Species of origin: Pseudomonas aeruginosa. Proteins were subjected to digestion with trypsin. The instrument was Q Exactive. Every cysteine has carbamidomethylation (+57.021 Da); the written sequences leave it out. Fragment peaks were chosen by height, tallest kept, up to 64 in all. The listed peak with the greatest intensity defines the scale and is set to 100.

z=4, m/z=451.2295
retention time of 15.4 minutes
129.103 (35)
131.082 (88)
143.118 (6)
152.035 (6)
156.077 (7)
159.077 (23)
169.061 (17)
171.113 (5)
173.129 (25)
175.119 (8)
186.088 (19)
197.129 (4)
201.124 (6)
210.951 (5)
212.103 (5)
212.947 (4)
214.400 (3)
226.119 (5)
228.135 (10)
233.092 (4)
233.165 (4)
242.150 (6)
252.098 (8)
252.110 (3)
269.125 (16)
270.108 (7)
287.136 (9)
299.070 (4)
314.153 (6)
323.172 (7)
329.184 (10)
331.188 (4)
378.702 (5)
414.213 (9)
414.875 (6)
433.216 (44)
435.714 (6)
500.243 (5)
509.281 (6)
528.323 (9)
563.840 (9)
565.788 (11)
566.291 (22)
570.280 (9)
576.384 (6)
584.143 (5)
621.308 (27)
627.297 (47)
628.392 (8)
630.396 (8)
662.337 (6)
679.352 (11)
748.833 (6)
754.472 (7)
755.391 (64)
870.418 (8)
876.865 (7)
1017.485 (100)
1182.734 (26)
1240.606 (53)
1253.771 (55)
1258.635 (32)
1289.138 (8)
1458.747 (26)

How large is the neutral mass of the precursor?
The value is 1800.889 Da, the product of (m/z − 1.00728) and 4.

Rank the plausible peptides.
SAGQTVQLFDKGHGSGGR
Probability correct: 0.98

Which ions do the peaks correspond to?
ion	m/z
a2	131.082
b2	159.077
internal-TV-CO	173.129
y1	175.119
internal-GQ	186.088
internal-TV	201.124
internal-VQ	228.135
internal-QL	242.150
internal-GHG	252.110
internal-GQT-H2O	269.125
internal-GQT	287.136
y7 2+	314.153
internal-QTV	329.184
y5	433.216
y9 2+	435.714
y10-H2O 2+	500.243
y11 2+	565.788
y6	570.280
y12-NH3 2+	621.308
y7	627.297
y13 2+	679.352
y8	755.391
y9	870.418
y10	1017.485
y12	1258.635
y14	1458.747

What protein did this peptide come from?
Renalase (ALP65_01795, A0A3M5D789), residues 23 to 40 (not unique: other genes encoding it, 5).

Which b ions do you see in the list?
b2.